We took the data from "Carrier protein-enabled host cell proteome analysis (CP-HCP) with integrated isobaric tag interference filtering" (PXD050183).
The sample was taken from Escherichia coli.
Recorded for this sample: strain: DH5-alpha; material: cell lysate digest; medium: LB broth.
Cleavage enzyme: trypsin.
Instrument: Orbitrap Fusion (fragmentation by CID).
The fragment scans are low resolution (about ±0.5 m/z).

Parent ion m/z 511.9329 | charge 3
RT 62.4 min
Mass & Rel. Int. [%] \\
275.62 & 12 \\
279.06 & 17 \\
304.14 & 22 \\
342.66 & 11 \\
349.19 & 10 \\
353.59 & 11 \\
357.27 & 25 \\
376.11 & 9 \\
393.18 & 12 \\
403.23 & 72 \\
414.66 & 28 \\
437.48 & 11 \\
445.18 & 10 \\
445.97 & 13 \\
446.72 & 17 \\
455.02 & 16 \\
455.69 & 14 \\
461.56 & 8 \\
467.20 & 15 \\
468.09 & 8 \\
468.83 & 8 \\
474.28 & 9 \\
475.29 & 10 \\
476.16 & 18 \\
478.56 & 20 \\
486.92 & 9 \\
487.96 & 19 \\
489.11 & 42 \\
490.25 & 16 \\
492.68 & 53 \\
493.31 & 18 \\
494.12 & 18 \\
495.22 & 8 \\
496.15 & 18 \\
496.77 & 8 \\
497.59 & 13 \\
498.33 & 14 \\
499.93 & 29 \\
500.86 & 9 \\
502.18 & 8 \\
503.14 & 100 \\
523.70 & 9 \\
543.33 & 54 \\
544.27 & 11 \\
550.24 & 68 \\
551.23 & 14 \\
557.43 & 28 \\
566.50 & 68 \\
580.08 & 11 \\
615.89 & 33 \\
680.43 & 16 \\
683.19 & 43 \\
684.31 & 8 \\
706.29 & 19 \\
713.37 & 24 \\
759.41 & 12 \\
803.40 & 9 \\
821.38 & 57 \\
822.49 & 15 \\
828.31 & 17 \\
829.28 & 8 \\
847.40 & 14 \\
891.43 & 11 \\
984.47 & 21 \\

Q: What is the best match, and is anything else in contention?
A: (tmt)-EALYDYFVER
Estimated probability: 0.99
Runners-up: none close

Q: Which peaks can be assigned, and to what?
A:
304.14,y2
357.27,y5²⁺
403.23,y3
414.66,y6²⁺
492.68,b6²⁺
496.15,y7²⁺
543.33,b3
544.27,b3+i
550.24,y4
551.23,y4+i
557.43,b7-H2O²⁺
566.50,b7²⁺
615.89,b8²⁺
680.43,b9²⁺
706.29,b4
713.37,y5
803.40,b5-H2O
821.38,b5
822.49,b5+i
828.31,y6
829.28,y6+i
984.47,b6

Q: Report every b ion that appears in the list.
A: b3, b4, b5, b6, b7, b8 and b9.

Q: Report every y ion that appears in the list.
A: y2, y3, y4, y5, y6 and y7.